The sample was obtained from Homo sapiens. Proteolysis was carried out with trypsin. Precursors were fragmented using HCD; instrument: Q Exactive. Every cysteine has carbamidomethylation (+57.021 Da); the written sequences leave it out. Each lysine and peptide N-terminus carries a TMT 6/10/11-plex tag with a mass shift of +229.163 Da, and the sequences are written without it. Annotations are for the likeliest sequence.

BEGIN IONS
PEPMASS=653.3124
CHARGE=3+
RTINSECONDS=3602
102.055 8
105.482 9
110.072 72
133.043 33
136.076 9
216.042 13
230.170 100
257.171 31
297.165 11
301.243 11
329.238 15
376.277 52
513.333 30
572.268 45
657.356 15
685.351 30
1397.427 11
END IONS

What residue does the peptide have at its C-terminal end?
K = lysine.

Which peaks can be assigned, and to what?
[(376.277, "y1"), (513.333, "y2"), (257.171, "y2^2"), (329.238, "b1"), (572.268, "b2"), (685.351, "b3"), (301.243, "a1"), (657.356, "a3"), (102.055, "imm(E)"), (110.072, "imm(H)"), (133.043, "imm(C(cam))"), (136.076, "imm(Y)"), (216.042, "imm(Y(ph))"), (230.170, "tag ion")]

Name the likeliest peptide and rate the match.
VY(+79.97)LCNQDENHK (prob. 99%)

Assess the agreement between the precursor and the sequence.
Computed m/z 653.3130, giving -0.9 ppm error.

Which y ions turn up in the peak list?
y1 and y2.

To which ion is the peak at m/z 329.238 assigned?
The identity of the m/z 329.238 peak is b1: the first residue (V), charge 1+.